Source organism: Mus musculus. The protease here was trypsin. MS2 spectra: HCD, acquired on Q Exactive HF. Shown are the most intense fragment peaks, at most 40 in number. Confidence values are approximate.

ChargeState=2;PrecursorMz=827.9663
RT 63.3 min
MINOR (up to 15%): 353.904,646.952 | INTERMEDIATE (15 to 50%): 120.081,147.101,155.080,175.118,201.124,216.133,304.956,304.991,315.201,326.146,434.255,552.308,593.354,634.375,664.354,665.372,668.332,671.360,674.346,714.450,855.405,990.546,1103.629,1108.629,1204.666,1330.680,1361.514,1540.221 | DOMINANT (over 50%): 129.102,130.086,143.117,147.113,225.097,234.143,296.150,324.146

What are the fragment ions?
y1 147.113
y2 234.143
y4 434.255
y6 634.375
y9 990.546
y10 1103.629
y11 1204.666
y12++ 671.360
b5 552.308
y1-H2O 129.102
y1-NH3 130.086
y2-H2O 216.133
int SHT 326.146

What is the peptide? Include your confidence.
LLSHTIQLDSLSLSK, near certain, 99%